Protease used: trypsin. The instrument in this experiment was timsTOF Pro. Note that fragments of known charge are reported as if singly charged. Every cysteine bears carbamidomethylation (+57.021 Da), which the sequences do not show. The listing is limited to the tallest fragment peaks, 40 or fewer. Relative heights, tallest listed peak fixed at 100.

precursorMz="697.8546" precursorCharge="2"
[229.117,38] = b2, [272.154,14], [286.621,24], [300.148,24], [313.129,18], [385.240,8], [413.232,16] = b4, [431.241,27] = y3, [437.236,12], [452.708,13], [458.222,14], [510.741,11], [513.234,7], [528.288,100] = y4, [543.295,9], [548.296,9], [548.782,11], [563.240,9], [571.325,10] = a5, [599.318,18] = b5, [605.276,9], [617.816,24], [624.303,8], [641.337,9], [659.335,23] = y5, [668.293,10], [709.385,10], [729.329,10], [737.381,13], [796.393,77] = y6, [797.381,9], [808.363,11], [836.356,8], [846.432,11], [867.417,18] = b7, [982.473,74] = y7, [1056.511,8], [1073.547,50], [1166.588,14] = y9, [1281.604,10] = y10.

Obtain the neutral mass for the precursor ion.
Result 1393.695 Da; calc: (m/z − 1.00728) × 2.

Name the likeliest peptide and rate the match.
LDALWHMPHFK
Reliability: 99%
Alternative assignments: none

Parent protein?
Cilia- and flagella-associated protein 77 (Cfap77, A0A087WRI3), residues 232 to 242.

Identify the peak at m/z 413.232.
The ion b4 accounts for m/z 413.232: the first 4 residues (LDAL), charge 1+.